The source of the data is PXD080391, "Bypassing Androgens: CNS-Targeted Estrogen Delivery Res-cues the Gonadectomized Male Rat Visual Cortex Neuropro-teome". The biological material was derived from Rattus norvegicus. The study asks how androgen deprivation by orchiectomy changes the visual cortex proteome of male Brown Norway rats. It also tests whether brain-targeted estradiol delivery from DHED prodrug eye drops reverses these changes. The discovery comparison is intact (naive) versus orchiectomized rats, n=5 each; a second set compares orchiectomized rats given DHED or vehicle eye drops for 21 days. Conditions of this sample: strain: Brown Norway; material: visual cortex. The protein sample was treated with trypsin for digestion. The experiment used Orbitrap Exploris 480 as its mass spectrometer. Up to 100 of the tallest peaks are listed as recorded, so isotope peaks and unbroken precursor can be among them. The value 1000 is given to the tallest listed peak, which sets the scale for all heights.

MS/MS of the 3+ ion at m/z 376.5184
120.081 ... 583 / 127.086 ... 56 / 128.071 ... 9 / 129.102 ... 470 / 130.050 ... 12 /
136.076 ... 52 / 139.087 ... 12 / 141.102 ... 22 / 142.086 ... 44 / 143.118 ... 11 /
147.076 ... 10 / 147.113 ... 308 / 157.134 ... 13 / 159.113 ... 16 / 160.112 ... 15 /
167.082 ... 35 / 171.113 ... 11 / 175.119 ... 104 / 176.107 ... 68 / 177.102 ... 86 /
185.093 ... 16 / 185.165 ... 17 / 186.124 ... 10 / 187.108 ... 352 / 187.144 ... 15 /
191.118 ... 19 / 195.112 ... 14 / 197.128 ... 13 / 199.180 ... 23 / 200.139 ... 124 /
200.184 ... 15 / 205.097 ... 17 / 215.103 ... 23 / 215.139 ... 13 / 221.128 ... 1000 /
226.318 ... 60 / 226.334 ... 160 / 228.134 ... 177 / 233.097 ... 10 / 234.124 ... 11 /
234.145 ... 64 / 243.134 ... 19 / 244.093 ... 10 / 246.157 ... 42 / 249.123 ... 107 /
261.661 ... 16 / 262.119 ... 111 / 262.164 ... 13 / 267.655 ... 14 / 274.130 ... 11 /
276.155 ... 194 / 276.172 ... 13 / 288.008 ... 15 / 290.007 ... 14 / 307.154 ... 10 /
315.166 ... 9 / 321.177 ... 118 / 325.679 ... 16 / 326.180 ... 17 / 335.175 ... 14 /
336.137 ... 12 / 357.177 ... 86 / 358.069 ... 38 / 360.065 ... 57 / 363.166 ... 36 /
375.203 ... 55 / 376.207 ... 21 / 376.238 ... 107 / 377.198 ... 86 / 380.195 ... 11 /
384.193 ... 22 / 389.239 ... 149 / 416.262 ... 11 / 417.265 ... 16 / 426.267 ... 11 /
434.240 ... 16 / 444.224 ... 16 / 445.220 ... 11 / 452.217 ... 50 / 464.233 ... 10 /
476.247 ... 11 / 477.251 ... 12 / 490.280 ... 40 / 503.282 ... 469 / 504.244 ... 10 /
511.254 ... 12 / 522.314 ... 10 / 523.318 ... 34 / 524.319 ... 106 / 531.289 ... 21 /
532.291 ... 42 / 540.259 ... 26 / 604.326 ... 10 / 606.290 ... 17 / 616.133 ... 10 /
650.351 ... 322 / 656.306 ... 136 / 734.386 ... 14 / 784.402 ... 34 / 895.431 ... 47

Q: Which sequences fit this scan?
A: DVEKGFMSSK, 0.99

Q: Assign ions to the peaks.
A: immonium F at 120.081, y1-H2O at 129.102, a2 at 187.108, y1 at 147.113, y6 at 656.306, y3 at 321.177, y2 at 234.145, y4 at 452.217, y8-H2O at 895.431, y7 at 784.402, b2 at 215.103, y7-NH3^2 at 384.193, b5-H2O at 511.254, internal-GFM at 336.137, internal-KGFM at 464.233, internal-EKG at 315.166